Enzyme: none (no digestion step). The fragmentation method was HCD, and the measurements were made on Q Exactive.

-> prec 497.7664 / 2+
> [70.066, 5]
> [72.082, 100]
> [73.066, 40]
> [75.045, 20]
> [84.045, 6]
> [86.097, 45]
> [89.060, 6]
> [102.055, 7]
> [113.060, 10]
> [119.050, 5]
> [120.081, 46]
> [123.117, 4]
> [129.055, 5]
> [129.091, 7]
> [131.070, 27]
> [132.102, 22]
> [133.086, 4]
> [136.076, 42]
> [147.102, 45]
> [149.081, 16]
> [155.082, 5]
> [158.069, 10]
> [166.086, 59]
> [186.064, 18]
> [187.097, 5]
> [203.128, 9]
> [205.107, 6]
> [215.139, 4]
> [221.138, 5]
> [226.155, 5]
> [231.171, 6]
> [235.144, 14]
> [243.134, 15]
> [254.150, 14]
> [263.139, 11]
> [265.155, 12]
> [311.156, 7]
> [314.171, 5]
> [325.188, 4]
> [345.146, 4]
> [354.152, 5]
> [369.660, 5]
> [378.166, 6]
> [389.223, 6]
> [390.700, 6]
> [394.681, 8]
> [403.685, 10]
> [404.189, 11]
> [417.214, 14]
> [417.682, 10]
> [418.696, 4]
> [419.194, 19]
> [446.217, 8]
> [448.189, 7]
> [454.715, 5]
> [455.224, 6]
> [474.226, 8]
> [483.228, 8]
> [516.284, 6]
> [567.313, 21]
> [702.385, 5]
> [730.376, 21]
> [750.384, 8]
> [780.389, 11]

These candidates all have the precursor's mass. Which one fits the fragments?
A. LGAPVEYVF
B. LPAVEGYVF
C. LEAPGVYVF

LEAPGVYVF (C).

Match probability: 95%
Peak identities:
70.066: immonium P
72.082: immonium V
84.045: immonium E-H2O
86.097: immonium L/I
102.055: immonium E
120.081: immonium F
136.076: immonium Y
155.082: internal PG
166.086: y1
215.139: a2
235.144: internal VY-CO
243.134: b2
254.150: internal PGV
263.139: internal VY
265.155: y2
314.171: b3
325.188: internal APGV
417.214: internal PGVY
516.284: internal PGVYV
567.313: b6
702.385: a7
730.376: b7